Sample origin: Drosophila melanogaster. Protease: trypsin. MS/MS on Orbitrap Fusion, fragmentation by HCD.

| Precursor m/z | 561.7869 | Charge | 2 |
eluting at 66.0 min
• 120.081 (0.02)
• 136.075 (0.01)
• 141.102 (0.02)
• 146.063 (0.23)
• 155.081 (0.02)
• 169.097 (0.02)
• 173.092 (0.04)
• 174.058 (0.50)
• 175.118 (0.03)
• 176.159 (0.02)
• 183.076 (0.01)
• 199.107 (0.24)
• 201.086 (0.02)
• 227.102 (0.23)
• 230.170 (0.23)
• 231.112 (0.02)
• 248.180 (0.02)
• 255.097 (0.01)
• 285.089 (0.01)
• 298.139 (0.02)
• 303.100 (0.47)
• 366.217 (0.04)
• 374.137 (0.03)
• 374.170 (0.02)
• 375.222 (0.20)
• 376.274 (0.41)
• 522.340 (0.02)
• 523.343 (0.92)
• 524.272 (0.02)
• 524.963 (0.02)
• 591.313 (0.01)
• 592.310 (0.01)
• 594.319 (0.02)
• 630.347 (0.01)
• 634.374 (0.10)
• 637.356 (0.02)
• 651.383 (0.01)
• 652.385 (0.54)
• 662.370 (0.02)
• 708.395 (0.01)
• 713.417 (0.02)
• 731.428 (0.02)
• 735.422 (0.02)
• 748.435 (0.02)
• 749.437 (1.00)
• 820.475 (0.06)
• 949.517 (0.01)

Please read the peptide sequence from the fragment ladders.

Charge 2+ and m/z 561.7869 put the neutral mass of the precursor at 1121.559 Da.

Here is the y series, read from the C-terminus and starting from water plus a proton (19.018):
y1 376.274: +357.256 = K(+229.16)
y2 523.343: +147.069 = F
y3 652.385: +129.042 = E
y4 749.437: +97.052 = P
y5 820.475: +71.038 = A
y6 949.517: +129.042 = E
Delta mass, final y ion to intact peptide (MH+): 173.05 = M with the terminal +42.01

Reading the b ions from the N-terminus, with a proton (1.007) as the start:
b1 174.058: +173.051 = M with the terminal +42.01
b2 303.100: +129.042 = E
b3 374.137: +71.037 = A

So the match is (+42.01)-MEAPEFK(+229.16), and its mass works out to 1121.563 Da.

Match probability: 99%
Fragment ions: immonium F 120.081, internal AP-CO 141.102, a1 146.063, internal AP 169.097, internal EA-CO 173.092, b1 174.058, internal EA-H2O 183.076, internal PE-CO 199.107, internal EA 201.086, internal PE 227.102, cleaved tag 230.170, b2-H2O 285.089, internal EAP 298.139, b2 303.100, y4-H2O 2+ 366.217, b3 374.137, internal PEF 374.170, y4 2+ 375.222, y1 376.274, y2 523.343, y3-H2O 634.374, y3 652.385, y4-H2O 731.428, y4 749.437, y5 820.475, y6 949.517